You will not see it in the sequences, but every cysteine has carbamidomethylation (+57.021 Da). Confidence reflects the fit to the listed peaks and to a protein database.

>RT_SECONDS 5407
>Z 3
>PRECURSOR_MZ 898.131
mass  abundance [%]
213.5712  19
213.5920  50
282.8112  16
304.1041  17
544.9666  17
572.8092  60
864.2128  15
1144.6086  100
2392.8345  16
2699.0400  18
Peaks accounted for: 1144.6086 y9 | 572.8092 y9++
First choice: LLTCIEPPQPRQDVLNWLNEEK
Estimated confidence: low, 60%
Competing matches: another sequence or form (low, 40%)
Neutral mass: 2691.371 Da

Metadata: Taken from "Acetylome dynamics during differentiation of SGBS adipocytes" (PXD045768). Taxonomy: Homo sapiens. Sample conditions: strain: SGBS; material: differentiating adipocytes (cells); treatment: adipogenic differentiation; extract: acetyl-lysine immunoaffinity enriched peptides. Protein digestion was performed with trypsin. MS/MS acquired on Q Exactive HF.